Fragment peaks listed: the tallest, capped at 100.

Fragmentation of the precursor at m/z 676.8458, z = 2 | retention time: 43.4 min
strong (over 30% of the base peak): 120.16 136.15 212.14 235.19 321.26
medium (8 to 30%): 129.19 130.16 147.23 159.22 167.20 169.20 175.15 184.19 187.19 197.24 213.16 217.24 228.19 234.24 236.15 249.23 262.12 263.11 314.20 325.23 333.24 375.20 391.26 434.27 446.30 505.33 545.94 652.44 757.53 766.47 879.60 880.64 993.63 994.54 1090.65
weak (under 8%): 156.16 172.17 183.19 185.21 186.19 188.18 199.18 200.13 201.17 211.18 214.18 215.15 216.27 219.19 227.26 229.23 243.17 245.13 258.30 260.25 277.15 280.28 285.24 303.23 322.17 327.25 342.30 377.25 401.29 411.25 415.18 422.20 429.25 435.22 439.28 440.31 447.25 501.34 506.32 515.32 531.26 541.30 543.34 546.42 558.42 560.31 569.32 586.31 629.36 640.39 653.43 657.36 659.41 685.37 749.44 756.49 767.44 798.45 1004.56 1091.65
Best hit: DFPNLNFAISSK [99%]
Matched intensity: 45%
Residues whose order the peaks leave open: D1-F2
Fragment assignments:
- 147.23: y1+
- 234.24: y2+
- 321.26: y3+
- 434.27: y4+
- 505.33: y5+
- 652.44: y6+
- 766.47: y7+
- 879.60: y8+
- 993.63: y9+
- 1090.65: y10+
- 545.94: y10++
- 263.11: b2+
- 129.19: y1-H2O+
- 217.24: y2-NH3+
- 303.23: y3-H2O+
- 749.44: y7-NH3+
- 245.13: b2-H2O+
- 342.30: b3-H2O+
- 569.32: b5-H2O+
- 235.19: a2+
- 446.30: a4+
- 1004.56: a9+
- 120.16: imm. F
- 435.22: y4+ isotope
- 506.32: y5+ isotope
- 653.43: y6+ isotope
- 767.44: y7+ isotope
- 880.64: y8+ isotope
- 994.54: y9+ isotope

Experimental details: The biological material was derived from Apis mellifera. Recorded for this sample: material: hemocytes; extract: cell-surface tryptic shaving peptides. The proteins underwent trypsin digestion. Instrument and fragmentation method: Orbitrap Exploris 240, HCD. Expect fragment mass errors of up to 0.5 m/z.